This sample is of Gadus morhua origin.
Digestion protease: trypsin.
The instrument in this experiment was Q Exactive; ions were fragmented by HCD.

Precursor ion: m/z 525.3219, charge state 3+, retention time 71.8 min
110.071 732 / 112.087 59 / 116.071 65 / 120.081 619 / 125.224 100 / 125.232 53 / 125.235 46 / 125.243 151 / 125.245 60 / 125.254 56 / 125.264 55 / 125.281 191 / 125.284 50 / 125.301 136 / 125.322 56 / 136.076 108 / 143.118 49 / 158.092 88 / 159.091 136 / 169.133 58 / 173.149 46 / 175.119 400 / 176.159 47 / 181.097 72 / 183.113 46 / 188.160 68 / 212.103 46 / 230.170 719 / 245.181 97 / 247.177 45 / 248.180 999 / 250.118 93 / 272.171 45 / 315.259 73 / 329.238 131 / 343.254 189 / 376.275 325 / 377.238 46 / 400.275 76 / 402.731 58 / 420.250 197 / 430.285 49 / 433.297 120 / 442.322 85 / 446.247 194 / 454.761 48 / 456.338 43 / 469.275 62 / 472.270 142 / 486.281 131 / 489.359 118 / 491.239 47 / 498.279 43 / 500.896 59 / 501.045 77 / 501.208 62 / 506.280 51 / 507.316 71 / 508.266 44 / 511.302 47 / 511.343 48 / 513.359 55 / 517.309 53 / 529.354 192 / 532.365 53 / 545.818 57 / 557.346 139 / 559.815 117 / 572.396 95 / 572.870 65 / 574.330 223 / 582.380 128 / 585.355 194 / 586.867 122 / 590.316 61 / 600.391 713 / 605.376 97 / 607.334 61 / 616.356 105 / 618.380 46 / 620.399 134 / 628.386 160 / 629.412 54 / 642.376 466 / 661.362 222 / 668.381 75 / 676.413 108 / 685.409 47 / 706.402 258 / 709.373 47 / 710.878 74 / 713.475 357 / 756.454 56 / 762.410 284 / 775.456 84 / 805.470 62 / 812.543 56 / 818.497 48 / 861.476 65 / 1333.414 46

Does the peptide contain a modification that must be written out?
Yes. What should be reported: a TMT 6/10/11-plex tag on the N-terminus.

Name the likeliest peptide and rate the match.
(+229.16)-VISAIVTSGTALGR
How sure: 0.99

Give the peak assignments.
112.09: Imm-R-NH3, 158.09: y1-NH3, 175.12: y1, 230.17: tag ion, 329.24: b1, 442.32: b2, 511.34: b3-H2O, 517.31: y5, 529.35: b3, 572.40: a4, 574.33: y6, 582.38: b4-H2O, 600.39: b4, 661.36: y7, 713.48: b5, 762.41: y8, 812.54: b6, 861.48: y9

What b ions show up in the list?
b1, b2, b3, b4, b5 and b6.

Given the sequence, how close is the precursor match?
The expected m/z is 525.3207, making the error +2.3 ppm.

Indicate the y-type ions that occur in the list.
y1, y5, y6, y7, y8 and y9.

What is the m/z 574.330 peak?
m/z 574.330 is labelled y6, which refers to the last 6 residues (GTALGR), charge 1+.